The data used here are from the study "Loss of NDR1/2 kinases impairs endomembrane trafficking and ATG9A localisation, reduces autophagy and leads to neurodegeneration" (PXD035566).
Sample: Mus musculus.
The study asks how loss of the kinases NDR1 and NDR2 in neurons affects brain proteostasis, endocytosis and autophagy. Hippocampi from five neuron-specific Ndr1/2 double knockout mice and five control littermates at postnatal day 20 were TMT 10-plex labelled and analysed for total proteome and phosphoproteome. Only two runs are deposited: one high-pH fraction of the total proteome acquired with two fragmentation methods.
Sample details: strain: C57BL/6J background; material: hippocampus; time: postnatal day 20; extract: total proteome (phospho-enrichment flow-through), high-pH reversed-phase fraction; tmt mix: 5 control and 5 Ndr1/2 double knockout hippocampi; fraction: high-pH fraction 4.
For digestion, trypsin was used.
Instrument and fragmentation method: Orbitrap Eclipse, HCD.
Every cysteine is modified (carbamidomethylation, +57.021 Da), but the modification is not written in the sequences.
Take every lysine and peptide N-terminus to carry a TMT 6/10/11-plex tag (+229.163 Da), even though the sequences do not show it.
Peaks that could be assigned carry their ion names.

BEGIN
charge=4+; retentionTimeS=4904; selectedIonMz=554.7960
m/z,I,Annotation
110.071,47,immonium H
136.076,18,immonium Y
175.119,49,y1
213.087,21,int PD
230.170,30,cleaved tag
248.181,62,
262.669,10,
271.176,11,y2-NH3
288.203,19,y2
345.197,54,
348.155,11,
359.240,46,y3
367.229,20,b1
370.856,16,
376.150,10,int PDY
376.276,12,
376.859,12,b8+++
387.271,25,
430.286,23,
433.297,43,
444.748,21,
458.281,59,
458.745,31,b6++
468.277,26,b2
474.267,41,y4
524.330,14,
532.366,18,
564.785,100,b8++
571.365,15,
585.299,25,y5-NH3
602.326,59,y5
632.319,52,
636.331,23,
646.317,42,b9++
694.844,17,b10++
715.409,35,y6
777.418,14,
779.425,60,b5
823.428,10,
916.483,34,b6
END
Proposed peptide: HTPVDHPDYPLLQDALR
Confidence: near certain, 99%
Mods: only the fixed ones
Formula: C97[13C]4H155N26[15N]O29
Monoisotopic mass: 2215.1589 Da
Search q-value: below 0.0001
Protein match: Active breakpoint cluster region-related protein (Abr, Q5SSL4)
Observed mass: 2215.155 Da
Order not fixed by the main ion series: P3-D5, P7-D8